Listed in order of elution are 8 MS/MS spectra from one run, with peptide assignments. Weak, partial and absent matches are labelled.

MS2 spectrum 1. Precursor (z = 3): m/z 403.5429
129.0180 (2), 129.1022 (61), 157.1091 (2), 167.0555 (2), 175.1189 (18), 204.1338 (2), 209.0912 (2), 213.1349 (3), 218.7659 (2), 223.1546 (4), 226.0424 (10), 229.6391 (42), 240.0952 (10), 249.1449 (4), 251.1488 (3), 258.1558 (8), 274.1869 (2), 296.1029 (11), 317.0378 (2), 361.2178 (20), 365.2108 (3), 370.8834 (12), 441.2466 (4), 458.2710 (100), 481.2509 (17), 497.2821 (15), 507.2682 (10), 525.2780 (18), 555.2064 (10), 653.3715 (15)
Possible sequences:
* RTPS(+79.97)TKPSVR: 65%
* RTPST(+79.97)KPSVR: 30%
Annotated peaks (best match): 175.1189 [y1]; 274.1869 [y2]; 361.2178 [y3]; 458.2710 [y4]; 229.6391 [y4^2]; 258.1558 [b2]; 157.1091 [y1-H2O]; 441.2466 [y4-NH3]; 525.2780 [b5-H3PO4]; 653.3715 [b6-H3PO4]; 370.8834 [prec-H3PO4^3]

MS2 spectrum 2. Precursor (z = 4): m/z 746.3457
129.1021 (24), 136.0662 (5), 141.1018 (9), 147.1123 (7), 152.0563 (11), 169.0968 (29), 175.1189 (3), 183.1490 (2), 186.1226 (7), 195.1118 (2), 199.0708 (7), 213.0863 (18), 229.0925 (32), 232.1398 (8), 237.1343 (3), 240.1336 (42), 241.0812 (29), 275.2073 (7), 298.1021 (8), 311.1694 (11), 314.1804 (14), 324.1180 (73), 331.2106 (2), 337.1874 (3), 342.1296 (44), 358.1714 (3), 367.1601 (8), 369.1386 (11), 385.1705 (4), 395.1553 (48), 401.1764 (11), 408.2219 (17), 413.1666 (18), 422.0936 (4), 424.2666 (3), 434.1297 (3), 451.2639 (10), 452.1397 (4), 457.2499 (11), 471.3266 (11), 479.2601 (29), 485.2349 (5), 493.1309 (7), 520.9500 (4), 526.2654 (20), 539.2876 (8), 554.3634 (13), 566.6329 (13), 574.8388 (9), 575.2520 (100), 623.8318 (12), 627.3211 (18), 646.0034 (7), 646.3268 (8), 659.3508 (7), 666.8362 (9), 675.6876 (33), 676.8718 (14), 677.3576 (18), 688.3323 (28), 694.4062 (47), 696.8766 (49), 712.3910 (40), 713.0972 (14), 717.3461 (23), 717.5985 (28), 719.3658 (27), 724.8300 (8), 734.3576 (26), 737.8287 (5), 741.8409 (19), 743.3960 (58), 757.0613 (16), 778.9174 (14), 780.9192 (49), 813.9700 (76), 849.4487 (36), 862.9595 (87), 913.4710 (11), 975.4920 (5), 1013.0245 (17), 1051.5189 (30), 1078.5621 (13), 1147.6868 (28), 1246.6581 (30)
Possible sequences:
* QSS(+79.97)DSELMAQQHHAASAGLASAAGPARPR: 40%
* QSSDS(+79.97)ELMAQQHHAASAGLASAAGPARPR: 35%
* QS(+79.97)SDSELMAQQHHAASAGLASAAGPARPR: 10%
Annotated peaks (best match): 175.1189 [y1]; 676.8718 [y15^2]; 712.3910 [y16^2]; 780.9192 [y17^2]; 520.9500 [y17^3]; 849.4487 [y18^2]; 566.6329 [y18^3]; 913.4710 [y19^2]; 1013.0245 [y21^2]; 675.6876 [y21^3]; 719.3658 [y22^3]; 757.0613 [y23^3]; 199.0708 [b2-NH3]; 741.8409 [prec-H2O^4]

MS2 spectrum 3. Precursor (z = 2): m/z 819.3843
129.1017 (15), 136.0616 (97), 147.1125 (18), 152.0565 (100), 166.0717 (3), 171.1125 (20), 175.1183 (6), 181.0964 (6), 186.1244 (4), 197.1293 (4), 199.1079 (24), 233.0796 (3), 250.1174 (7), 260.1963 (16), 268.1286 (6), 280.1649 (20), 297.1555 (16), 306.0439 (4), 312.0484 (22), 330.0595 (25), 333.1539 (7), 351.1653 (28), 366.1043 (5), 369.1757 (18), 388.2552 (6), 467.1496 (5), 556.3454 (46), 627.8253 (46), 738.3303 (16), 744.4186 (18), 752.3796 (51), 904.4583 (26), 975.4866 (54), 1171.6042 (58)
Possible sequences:
* TPS(+79.97)TPVAC(+57.02)STPAQLK: 55%
* T(+79.97)PSTPVAC(+57.02)STPAQLK: 35%
* TPST(+79.97)PVAC(+57.02)STPAQLK: 5%
Annotated peaks (best match): 147.1125 [y1]; 260.1963 [y2]; 388.2552 [y3]; 556.3454 [y5]; 744.4186 [y7]; 904.4583 [y8]; 975.4866 [y9]; 1171.6042 [y11]; 199.1079 [b2]; 366.1043 [b3]; 467.1496 [b4]; 129.1017 [y1-H2O]; 627.8253 [y12-H2O^2]; 181.0964 [b2-H2O]; 268.1286 [b3-H3PO4]; 369.1757 [b4-H3PO4]; 171.1125 [a2]; 197.1293 [internal PV]; 297.1555 [internal PAQ]

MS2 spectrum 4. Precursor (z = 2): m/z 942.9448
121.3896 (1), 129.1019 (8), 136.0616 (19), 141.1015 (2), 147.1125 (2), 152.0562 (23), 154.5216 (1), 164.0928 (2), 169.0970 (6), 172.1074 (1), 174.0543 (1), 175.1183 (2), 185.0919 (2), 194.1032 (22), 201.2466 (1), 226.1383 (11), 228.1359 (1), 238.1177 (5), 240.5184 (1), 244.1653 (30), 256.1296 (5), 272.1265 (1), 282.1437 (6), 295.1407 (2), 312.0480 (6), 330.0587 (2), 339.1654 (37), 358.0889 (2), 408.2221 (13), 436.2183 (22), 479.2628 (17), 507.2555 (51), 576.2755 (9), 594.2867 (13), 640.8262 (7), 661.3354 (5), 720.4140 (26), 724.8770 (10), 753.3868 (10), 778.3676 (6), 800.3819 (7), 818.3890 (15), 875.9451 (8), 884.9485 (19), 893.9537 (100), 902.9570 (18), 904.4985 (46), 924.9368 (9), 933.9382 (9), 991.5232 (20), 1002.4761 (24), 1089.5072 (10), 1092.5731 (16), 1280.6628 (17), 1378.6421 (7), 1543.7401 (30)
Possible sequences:
* (-17.03)-QGLGPASTTSPSPGPRS(+79.97)PK: 99%
Annotated peaks: 147.1125 [y1]; 244.1653 [y2]; 818.3890 [y7]; 1002.4761 [y9]; 1089.5072 [y10]; 1378.6421 [y13]; 282.1437 [b3]; 339.1654 [b4]; 436.2183 [b5]; 507.2555 [b6]; 594.2867 [b7]; 129.1019 [y1-H2O]; 720.4140 [y7-H3PO4]; 800.3819 [y7-H2O]; 904.4985 [y9-H3PO4]; 991.5232 [y10-H3PO4]; 1092.5731 [y11-H3PO4]; 1280.6628 [y13-H3PO4]; 640.8262 [y13-H3PO4^2]; 724.8770 [y15-H3PO4^2]; 753.3868 [y16-H3PO4^2]; 576.2755 [b7-H2O]; 778.3676 [b9-H2O]; 1543.7401 [b17-H3PO4]; 408.2221 [a5]; 479.2628 [a6]; 893.9537 [prec-H3PO4^2]; 933.9382 [prec-H2O^2]; 141.1015 [internal PA-CO]; 169.0970 [internal PA]; 185.0919 [internal SP]; 228.1359 [internal GLG]; 238.1177 [internal PAS-H2O]; 256.1296 [internal PAS]

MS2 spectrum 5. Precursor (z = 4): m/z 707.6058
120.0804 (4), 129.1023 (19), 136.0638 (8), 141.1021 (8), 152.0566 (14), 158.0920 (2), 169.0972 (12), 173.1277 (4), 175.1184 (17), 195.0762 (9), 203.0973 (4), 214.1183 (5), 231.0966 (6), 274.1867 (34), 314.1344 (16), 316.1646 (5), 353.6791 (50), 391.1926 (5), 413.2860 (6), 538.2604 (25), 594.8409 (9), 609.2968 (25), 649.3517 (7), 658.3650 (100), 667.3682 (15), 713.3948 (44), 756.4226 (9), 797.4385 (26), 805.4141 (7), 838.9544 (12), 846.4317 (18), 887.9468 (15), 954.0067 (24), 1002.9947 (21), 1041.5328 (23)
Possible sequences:
* KVNVTVDYIRPAS(+79.97)PATETVPAFSER: 90%
Annotated peaks: 175.1184 [y1]; 391.1926 [y3]; 538.2604 [y4]; 609.2968 [y5]; 353.6791 [y6^2]; 805.4141 [y7]; 756.4226 [b7]; 594.8409 [b10^2]; 846.4317 [b15^2]; 158.0920 [y1-NH3]; 713.3948 [b13-H3PO4^2]; 797.4385 [b15-H3PO4^2]; 887.9468 [b16-H2O^2]; 1002.9947 [b18-H2O^2]; 141.1021 [internal PA-CO]; 169.0972 [internal PA]; 214.1183 [internal VN]; 231.0966 [internal TE]; 316.1646 [internal PAF]; 120.0804 [Imm-F]

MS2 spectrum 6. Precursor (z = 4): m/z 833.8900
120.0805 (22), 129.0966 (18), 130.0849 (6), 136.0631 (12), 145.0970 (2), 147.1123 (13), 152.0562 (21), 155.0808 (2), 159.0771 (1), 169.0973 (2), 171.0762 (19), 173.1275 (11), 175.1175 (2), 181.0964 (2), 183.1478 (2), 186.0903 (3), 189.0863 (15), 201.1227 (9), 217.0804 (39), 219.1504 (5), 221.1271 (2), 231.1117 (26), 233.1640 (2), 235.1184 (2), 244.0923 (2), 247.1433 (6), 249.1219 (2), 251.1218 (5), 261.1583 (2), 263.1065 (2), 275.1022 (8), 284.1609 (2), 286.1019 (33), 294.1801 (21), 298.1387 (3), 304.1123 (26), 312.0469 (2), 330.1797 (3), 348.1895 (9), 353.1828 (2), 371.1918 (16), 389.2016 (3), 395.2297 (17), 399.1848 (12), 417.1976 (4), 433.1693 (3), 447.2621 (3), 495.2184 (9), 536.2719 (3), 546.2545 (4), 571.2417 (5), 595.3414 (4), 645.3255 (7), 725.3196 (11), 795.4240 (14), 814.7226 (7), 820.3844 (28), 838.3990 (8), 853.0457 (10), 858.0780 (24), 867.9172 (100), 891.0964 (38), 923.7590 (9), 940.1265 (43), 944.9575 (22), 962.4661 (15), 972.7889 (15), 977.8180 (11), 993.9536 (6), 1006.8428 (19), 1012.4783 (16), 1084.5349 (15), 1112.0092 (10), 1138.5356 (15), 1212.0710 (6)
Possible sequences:
* TDSLFVLPSRDDAT(+79.97)PVRDEPMDAESITFK: 90%
* TDSLFVLPS(+79.97)RDDATPVRDEPMDAESITFK: 10%
Annotated peaks (best match): 147.1123 [y1]; 294.1801 [y2]; 395.2297 [y3]; 595.3414 [y5]; 795.4240 [y7]; 1138.5356 [y10]; 867.9172 [y15^2]; 993.9536 [y17^2]; 853.0457 [y22^3]; 923.7590 [y24^3]; 972.7889 [y25^3]; 217.0804 [b2]; 304.1123 [b3]; 417.1976 [b4]; 130.0849 [y1-NH3]; 944.9575 [y17-H3PO4^2]; 286.1019 [b3-H2O]; 399.1848 [b4-H2O]; 546.2545 [b5-H2O]; 645.3255 [b6-H2O]; 189.0863 [a2]; 389.2016 [a4]; 173.1275 [internal SL-CO]; 201.1227 [internal SL]; 219.1504 [internal FV-CO]; 221.1271 [internal TF-CO]; 231.1117 [internal TF-H2O]; 233.1640 [internal LF-CO]; 247.1433 [internal FV]; 249.1219 [internal TF]; 261.1583 [internal LF]; 330.1797 [internal SLF-H2O]; 348.1895 [internal SLF]; 447.2621 [internal SLFV]; 571.2417 [internal PSRDD]; 120.0805 [Imm-F]

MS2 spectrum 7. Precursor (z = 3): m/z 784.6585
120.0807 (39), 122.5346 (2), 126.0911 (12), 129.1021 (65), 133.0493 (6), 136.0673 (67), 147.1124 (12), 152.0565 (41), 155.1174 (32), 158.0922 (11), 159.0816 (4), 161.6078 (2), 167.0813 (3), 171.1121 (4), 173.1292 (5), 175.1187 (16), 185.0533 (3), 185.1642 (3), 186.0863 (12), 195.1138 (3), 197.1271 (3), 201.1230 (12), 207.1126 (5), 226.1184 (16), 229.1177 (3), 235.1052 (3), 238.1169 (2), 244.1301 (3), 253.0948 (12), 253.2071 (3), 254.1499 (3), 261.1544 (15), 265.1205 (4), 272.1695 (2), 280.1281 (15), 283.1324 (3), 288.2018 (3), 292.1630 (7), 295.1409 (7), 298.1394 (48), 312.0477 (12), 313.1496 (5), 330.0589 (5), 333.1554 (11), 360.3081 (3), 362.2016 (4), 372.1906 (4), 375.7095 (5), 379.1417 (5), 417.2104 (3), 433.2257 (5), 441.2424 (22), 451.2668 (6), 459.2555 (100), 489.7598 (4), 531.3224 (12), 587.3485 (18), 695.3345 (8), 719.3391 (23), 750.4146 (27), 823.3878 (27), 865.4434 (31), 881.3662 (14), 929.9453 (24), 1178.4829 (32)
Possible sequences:
* S(+79.97)LDFFRS(+79.97)MDDIDYKPTNK: 99%
Annotated peaks: 147.1124 [y1]; 261.1544 [y2]; 362.2016 [y3]; 459.2555 [y4]; 587.3485 [y5]; 750.4146 [y6]; 375.7095 [y6^2]; 865.4434 [y7]; 433.2257 [y7^2]; 489.7598 [y8^2]; 129.1021 [y1-H2O]; 244.1301 [y2-NH3]; 441.2424 [y4-H2O]; 929.9453 [y15-H3PO4^2]; 298.1394 [b3-H3PO4]; 253.0948 [a2]; 201.1230 [internal LD-CO]; 229.1177 [internal LD]; 292.1630 [internal YK]; 295.1409 [internal FF]; 313.1496 [internal PTN]; 120.0807 [Imm-F]

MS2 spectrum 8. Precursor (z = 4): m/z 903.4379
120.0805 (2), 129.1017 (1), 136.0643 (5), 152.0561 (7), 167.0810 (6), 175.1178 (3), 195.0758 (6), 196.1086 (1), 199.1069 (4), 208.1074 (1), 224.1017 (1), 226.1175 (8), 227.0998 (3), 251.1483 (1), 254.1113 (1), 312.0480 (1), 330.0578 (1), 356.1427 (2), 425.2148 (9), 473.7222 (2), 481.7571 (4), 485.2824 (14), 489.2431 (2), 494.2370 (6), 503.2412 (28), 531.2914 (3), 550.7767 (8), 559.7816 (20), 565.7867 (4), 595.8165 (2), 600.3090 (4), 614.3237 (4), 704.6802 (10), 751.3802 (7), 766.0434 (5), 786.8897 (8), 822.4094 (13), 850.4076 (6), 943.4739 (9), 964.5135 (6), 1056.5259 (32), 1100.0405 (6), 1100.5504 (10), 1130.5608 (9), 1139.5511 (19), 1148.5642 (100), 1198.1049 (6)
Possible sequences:
* SS(+79.97)PPEQIFHLVPSPEELANSLQHLEHEPVNR: 70%
* S(+79.97)SPPEQIFHLVPSPEELANSLQHLEHEPVNR: 20%
Annotated peaks (best match): 175.1178 [y1]; 485.2824 [y4]; 614.3237 [y5]; 751.3802 [y6]; 1130.5608 [y9]; 565.7867 [y9^2]; 786.8897 [y13^2]; 822.4094 [y14^2]; 943.4739 [y16^2]; 1056.5259 [y18^2]; 704.6802 [y18^3]; 1100.0405 [y19^2]; 1148.5642 [y20^2]; 766.0434 [y20^3]; 1198.1049 [y21^2]; 1139.5511 [y20-H2O^2]; 254.1113 [b3-H3PO4]; 503.2412 [b9-H3PO4^2]; 559.7816 [b10-H3PO4^2]; 199.1069 [internal PE-CO]; 227.0998 [internal PE]; 251.1483 [internal HL]; 356.1427 [internal PEE]; 120.0805 [Imm-F]; 1100.5504 [y19^2 iso1]

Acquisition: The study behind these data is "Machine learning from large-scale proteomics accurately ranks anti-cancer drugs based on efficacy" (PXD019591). The sample derives from Homo sapiens. Conditions of this sample: material: cancer cell line. The proteins were cleaved with trypsin. Measurements were performed with Q Exactive Plus as the instrument.